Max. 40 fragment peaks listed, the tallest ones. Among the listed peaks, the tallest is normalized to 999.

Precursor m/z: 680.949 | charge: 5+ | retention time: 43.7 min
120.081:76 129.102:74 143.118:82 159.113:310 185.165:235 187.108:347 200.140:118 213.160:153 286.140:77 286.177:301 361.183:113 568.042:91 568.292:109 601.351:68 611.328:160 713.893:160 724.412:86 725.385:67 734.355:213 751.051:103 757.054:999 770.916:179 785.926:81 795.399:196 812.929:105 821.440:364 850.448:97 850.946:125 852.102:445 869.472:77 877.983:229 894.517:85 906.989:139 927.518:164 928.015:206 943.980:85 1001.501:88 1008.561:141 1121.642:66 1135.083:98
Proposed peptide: LVFMNEIGLDPGIDHMSAMQVIDSIREKGGK (0.90)
PTMs: none | Elemental formula: C147H242N40O46S3 | Calculated monoisotopic mass: 3399.6989 Da | Explained intensity: 46% | Backbone bonds with an ion: 8 of 30 | From protein: Saccharopine dehydrogenase (NADP(+), L-lysine-forming) (Celly_0913, F0RDJ7) | Order not fixed by the main ion series: L1-V2, F3-E6, G8-L9, P11-I13, H15-Q20, V21-K31
Fragment assignments:
120.081 76 imm F
129.102 74 y1-H2O
143.118 82 unassigned
159.113 310 unassigned
185.165 235 a2
187.108 347 y2-NH3
200.140 118 unassigned
213.160 153 b2
286.140 77 internal GLD
286.177 301 unassigned
361.183 113 unassigned
568.042 91 unassigned
568.292 109 unassigned
601.351 68 y11^2+
611.328 160 unassigned
713.893 160 unassigned
724.412 86 unassigned
725.385 67 unassigned
734.355 213 b6
751.051 103 unassigned
757.054 999 y21^3+
770.916 179 unassigned
785.926 81 unassigned
795.399 196 y22^3+
812.929 105 unassigned
821.440 364 unassigned
850.448 97 unassigned
850.946 125 unassigned
852.102 445 y24^3+
869.472 77 unassigned
877.983 229 unassigned
894.517 85 unassigned
906.989 139 unassigned
927.518 164 unassigned
928.015 206 unassigned
943.980 85 y17^2+
1001.501 88 y18^2+
1008.561 141 unassigned
1121.642 66 unassigned
1135.083 98 y21^2+
Probable second peptide in the scan: SVVLTNGTFLNGLIHIGER [z=3] - b3 286.177, y3 361.183, y5 611.328, y6 724.412, y8 894.517, y9 1008.561, y10 1121.642

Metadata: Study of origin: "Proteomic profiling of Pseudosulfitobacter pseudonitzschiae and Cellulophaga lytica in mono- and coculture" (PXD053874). The study covers Cellulophaga lytica and Pseudosulfitobacter pseudonitzschiae. Sample details: material: cells from agar colonies; medium: RMAR agar (1.2% agar). Proteolytic enzyme: trypsin. Precursors were fragmented using HCD; instrument: Orbitrap Exploris 480.